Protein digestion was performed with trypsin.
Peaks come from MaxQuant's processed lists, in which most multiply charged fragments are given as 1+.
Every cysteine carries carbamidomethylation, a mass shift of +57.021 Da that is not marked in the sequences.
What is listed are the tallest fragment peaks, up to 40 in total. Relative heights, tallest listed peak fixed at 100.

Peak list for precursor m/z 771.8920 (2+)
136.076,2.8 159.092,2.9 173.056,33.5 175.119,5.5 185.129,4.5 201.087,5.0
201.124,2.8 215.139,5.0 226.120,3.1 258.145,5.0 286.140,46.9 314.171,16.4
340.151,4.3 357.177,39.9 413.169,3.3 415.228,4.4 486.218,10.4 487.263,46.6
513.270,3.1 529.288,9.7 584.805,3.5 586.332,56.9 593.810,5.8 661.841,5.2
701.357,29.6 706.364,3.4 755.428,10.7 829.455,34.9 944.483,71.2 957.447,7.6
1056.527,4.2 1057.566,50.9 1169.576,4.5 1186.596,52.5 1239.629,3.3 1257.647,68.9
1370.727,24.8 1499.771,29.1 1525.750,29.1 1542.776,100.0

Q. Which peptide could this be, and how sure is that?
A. (carb)-EIAEIDKDVPTNR
Confidence: 0.90

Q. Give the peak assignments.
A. y1 at 175.119; y4 at 487.263; y5 at 586.332; y6 at 701.357; y7 at 829.455; y7(2+) at 415.228; y8 at 944.483; y9 at 1057.566; y9(2+) at 529.288; y10 at 1186.596; y10(2+) at 593.810; y11 at 1257.647; y12 at 1370.727; b1 at 173.056; b2 at 286.140; b3 at 357.177; b4 at 486.218; b8 at 957.447; b9 at 1056.527; y10-17 at 1169.576; y10-18(2+) at 584.805; y11-18 at 1239.629; a2 at 258.145; precursor at 1542.776; int(IA) at 185.129; int(AE) at 201.087; int(IAE) at 314.171

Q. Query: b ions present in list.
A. b1, b2, b3, b4, b8 and b9.

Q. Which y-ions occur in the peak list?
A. y1, y4, y5, y6, y7, y8, y9, y10, y11 and y12.